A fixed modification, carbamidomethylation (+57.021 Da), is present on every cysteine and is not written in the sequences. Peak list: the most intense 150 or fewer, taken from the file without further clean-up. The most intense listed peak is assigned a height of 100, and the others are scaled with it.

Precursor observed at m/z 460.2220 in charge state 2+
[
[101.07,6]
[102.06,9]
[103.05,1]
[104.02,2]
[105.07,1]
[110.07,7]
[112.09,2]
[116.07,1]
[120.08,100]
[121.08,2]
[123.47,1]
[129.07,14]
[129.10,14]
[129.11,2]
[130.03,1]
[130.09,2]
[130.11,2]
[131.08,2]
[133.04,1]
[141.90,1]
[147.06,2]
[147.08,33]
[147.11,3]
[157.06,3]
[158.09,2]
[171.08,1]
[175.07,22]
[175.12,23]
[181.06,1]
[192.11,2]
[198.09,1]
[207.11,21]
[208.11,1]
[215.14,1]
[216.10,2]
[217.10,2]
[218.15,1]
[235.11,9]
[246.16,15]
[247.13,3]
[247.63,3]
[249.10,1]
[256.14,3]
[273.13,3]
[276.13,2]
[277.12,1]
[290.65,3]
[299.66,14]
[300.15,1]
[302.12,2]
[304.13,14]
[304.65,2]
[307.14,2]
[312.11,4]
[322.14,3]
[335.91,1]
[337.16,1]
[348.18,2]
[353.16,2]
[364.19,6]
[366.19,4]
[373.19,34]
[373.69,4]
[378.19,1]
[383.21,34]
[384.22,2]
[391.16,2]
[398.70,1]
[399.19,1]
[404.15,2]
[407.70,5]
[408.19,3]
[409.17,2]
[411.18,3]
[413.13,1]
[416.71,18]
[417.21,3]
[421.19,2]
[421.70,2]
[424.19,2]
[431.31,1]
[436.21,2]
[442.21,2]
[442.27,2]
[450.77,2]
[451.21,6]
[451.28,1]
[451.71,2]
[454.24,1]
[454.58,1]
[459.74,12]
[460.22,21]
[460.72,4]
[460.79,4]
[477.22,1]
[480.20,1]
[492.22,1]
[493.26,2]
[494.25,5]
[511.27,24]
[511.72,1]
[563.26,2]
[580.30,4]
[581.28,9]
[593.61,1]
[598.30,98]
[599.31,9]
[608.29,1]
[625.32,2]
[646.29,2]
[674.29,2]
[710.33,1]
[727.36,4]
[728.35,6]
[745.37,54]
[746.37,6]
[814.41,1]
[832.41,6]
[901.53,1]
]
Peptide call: SSFSQHAR
Estimated confidence: almost certain, 99%
Other candidates: -
Mods: none | Elemental formula: C38H58N14O13 | Calculated mass: 918.4308 Da | Error: -1.4 ppm | Matched intensity: 82% | Bond coverage: 7 of 7 | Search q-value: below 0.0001 | Protein match: Prelamin-A/C (Lmna, P48678) | Position in protein: 428-435 | Order taken from the database: none
Matched peaks:
mz,ion
175.12,y1
246.16,y2
383.21,y3
511.27,y4
256.14,y4++
598.30,y5
299.66,y5++
745.37,y6
373.19,y6++
832.41,y7
416.71,y7++
175.07,b2
322.14,b3
409.17,b4
674.29,b6
158.09,y1-NH3
366.19,y3-NH3
493.26,y4-H2O
494.25,y4-NH3
247.63,y4-NH3++
580.30,y5-H2O
581.28,y5-NH3
290.65,y5-H2O++
727.36,y6-H2O
728.35,y6-NH3
364.19,y6-H2O++
407.70,y7-H2O++
408.19,y7-NH3++
157.06,b2-H2O
304.13,b3-H2O
391.16,b4-H2O
147.08,a2
646.29,a6
451.21,prec-H2O++
460.22,prec++
198.09,SQ-H2O internal
207.11,SF-CO internal
216.10,SQ internal
217.10,SF-H2O internal
235.11,SF internal
353.16,SQH internal
424.19,SQHA internal
101.07,imm. Q
110.07,imm. H
112.09,imm. R-NH3
120.08,imm. F
129.11,imm. R
121.08,imm. F 13C
208.11,SF-CO internal 13C
373.69,y6++ 13C
384.22,y3 13C
417.21,y7++ 13C
451.71,prec-H2O++ 13C
460.72,prec++ 13C
599.31,y5 13C
746.37,y6 13C

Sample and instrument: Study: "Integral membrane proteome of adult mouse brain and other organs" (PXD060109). Sample source (organism): Mus musculus. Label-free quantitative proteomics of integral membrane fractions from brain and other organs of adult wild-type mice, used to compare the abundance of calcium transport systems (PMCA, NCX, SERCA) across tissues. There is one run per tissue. Digested with trypsin.